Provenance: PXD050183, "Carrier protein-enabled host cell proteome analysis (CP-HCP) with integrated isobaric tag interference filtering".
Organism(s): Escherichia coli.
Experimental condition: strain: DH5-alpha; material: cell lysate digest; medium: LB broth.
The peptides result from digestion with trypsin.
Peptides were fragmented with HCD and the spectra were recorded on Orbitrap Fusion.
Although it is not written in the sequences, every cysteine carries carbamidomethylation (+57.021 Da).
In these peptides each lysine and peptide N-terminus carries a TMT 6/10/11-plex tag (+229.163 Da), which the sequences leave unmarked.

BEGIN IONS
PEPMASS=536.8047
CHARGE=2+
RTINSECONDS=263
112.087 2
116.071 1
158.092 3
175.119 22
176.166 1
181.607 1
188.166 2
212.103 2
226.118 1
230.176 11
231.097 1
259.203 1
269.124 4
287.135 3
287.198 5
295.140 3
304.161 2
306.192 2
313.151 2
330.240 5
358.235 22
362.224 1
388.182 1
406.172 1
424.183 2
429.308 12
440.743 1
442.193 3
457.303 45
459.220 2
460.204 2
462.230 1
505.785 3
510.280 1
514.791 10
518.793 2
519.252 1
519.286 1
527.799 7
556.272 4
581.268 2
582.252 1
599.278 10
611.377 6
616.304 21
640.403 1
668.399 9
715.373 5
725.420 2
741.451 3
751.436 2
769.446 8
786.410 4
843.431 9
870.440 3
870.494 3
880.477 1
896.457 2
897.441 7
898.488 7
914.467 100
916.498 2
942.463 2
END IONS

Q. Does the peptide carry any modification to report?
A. No reportable modification.

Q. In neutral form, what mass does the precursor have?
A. Evaluating 2 × (m/z − 1.00728) gives 1071.595 Da.

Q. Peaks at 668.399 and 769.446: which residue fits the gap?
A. They sit 101.047 apart, and that matches threonine (T) (residue mass 101.048).

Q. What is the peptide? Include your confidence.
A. GAVPGGTER
Est. probability: 99%
Competing matches: n/a

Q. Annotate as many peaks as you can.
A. 112.087 imm(R-NH3), 158.092 y1-NH3, 175.119 y1, 212.103 internal PGG, 231.097 internal TE, 287.135 y2-NH3, 304.161 y2, 313.151 internal PGGT, 388.182 y3-NH3, 442.193 internal PGGTE, 462.230 y4, 519.252 y5, 527.799 prec-H2O^2, 599.278 y6-NH3, 611.377 b5, 616.304 y6, 668.399 b6, 715.373 y7, 751.436 b7-H2O, 769.446 b7, 786.410 y8, 870.494 a8, 880.477 b8-H2O, 898.488 b8

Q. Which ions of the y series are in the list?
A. y1, y2, y4, y5, y6, y7 and y8.